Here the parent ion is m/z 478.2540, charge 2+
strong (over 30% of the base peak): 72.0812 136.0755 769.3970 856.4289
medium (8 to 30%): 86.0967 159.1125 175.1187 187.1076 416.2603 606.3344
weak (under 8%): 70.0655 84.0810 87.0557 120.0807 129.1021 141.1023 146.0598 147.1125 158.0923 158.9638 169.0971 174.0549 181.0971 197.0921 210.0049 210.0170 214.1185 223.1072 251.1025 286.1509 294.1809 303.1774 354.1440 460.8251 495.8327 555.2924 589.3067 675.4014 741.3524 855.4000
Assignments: 72.0812 -> imm(V), 856.4289 -> y_6, 769.3970 -> y_5, 136.0755 -> imm(Y), 606.3344 -> y_4, 416.2603 -> y_3, 159.1125 -> a_2, 86.0967 -> imm(L/I), 187.1076 -> b_2, 175.1187 -> y_1, 589.3067 -> y_4-17, 223.1072 -> SY-28 internal, 303.1774 -> y_2, 169.0971 -> b_2-18, 354.1440 -> YW[Trp->Kynurenin] internal, 251.1025 -> SY internal, 286.1509 -> y_2-17, 158.0923 -> y_1-17
Match: VSYW[Trp->Kynurenin]LQR (good, 90%)
Calculated mass: 954.4923 Da; Precursor mass error: +1.2 ppm; Protein's organism: Nitrososphaera viennensis; Observed mass: 954.493 Da

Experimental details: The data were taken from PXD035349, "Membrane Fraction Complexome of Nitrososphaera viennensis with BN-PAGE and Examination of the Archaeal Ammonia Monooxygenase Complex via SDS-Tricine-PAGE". The origin of the sample is Nitrososphaera viennensis EN76. Experimental condition: strain: EN76; material: membrane fraction; medium: freshwater medium with ammonium chloride and pyruvate; setting: continuous bioreactor culture; extract: n-dodecyl-beta-D-maltoside solubilised membrane proteins, gel bands. The proteins had been digested by trypsin. Spectrometer: Q Exactive HF. The peak lists were processed by MaxQuant, which moves fragments of known charge to their 1+ m/z.